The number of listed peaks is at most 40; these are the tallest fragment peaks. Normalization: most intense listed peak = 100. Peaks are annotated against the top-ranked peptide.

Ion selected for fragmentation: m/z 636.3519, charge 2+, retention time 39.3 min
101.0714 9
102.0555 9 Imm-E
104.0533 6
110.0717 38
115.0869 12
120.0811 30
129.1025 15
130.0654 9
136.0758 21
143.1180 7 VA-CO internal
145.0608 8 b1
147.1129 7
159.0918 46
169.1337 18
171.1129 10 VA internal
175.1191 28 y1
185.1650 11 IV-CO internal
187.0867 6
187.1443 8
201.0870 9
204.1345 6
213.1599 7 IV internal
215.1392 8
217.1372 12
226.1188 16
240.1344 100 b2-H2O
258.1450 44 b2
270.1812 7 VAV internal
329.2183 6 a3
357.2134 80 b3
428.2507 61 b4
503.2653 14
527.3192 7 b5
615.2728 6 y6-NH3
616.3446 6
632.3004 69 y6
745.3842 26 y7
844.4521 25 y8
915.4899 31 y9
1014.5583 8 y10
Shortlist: {"(carb)-TIVAVLPSSGER": "90%"}
Modified residues: carbamylation on the N-terminus
Bonds covered: 7 of 11
From protein: Cysteine synthase (cysK, A0A191W2I1)
Location: 293-304
Protein's organism: Vibrio anguillarum
Precursor neutral mass: 1270.689 Da
Order taken from the database: P7-E11

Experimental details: The biological source of the sample is Vibrio anguillarum. Digested with trypsin. The instrument in this experiment was Q Exactive; ions were fragmented by HCD.